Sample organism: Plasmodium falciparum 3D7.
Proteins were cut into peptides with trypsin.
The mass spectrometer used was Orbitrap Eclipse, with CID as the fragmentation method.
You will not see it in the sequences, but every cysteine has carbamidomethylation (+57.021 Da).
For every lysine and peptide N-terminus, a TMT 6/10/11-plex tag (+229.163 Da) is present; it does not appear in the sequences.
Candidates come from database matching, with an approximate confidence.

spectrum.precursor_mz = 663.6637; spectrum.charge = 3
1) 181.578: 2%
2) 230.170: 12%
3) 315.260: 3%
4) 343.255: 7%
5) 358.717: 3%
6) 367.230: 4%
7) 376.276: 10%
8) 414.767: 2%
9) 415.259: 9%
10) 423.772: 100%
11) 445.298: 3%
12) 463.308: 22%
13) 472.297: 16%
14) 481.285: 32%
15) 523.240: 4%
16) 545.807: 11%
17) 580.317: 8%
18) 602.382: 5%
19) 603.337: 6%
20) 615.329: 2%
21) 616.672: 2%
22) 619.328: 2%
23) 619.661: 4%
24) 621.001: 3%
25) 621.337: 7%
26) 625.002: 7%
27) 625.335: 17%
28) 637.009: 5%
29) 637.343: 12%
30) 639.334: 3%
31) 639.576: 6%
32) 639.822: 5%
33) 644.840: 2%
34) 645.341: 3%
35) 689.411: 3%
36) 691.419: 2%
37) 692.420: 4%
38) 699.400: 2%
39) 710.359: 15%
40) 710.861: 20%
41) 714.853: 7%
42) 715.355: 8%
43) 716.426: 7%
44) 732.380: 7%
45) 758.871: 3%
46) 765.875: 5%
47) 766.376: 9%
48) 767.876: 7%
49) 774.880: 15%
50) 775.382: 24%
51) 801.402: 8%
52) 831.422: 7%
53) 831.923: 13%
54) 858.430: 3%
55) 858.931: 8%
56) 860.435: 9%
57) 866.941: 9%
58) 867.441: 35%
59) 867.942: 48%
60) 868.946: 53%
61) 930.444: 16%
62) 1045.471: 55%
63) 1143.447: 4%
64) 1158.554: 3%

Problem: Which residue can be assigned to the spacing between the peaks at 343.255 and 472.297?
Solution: Between the peaks lies a gap of 129.042, matching glutamate (E), for which the residue mass is 129.043.

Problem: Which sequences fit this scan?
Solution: IEMES[Phospho]EDLNRSK
Certainty: firm
Could also be: none

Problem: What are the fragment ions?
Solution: 230.17 is cleaved tag; 315.26 is a1; 343.26 is b1; 358.72 is y4-NH3++; 367.23 is y4++; 376.28 is y1; 414.77 is y5-H2O++; 415.26 is y5-NH3++; 423.77 is y5++; 445.30 is y2-H2O; 463.31 is y2; 472.30 is b2; 481.29 is y6++; 545.81 is y7++; 580.32 is y8-H3PO4++; 602.38 is y3-NH3; 603.34 is b3; 644.84 is y9-H3PO4++; 645.34 is y9-H3PO4++ 13C; 710.36 is y10-H3PO4++; 710.86 is y10-H3PO4++ 13C; 714.85 is b10-H3PO4++; 715.36 is b10-H3PO4++ 13C; 716.43 is y4-NH3; 732.38 is b4; 774.88 is y11-H3PO4++; 775.38 is y11-H3PO4++ 13C; 801.40 is b5-H3PO4; 930.44 is b6-H3PO4; 1045.47 is b7-H3PO4; 1143.45 is b7; 1158.55 is b8-H3PO4